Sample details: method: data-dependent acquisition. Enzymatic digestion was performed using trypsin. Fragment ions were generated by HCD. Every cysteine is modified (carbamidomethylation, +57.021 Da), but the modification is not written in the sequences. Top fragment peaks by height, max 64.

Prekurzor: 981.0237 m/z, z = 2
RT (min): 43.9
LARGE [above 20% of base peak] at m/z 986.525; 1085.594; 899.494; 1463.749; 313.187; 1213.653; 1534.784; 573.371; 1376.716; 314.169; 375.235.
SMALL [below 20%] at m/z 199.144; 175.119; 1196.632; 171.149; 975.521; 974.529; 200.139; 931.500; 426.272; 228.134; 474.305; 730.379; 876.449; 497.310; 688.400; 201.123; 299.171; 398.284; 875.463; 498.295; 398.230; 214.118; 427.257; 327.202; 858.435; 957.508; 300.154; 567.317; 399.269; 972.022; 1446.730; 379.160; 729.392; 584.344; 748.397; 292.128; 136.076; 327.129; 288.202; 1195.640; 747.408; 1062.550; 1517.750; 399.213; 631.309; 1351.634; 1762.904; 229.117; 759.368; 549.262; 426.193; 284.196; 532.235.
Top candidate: VVN(deam)IASYQVSPNDVVSIR - 0.60; else VVNIASYQVSPNDVVSIR via the M+1 peak - 0.35
The extra dalton could be deamidation or an isotope peak.
Observed mass: 1960.033 Da
Peak labels, assuming the first: 136.076 imm(Y) | 171.149 a2 | 175.119 y1 | 199.144 b2 | 200.139 int QV-CO | 201.123 int SI | 228.134 int QV | 229.117 int N(deam)I | 288.202 y2 | 292.128 int YQ | 300.154 int N(deam)IA | 314.169 b3 | 327.129 int PND | 375.235 y3 | 379.160 int SYQ | 427.257 b4 | 474.305 y4 | 498.295 b5 | 567.317 b6-H2O | 573.371 y5 | 688.400 y6 | 730.379 b7-H2O | 858.435 b8-H2O | 876.449 b8 | 899.494 y8 | 957.508 b9-H2O | 972.022 precursor-H2O^2 | 975.521 b9 | 986.525 y9 | 1062.550 b10 | 1085.594 y10 | 1195.640 y11-H2O | 1196.632 y11-NH3 | 1213.653 y11 | 1376.716 y12 | 1446.730 y13-NH3 | 1463.749 y13 | 1517.750 y14-NH3 | 1534.784 y14 | 1762.904 y16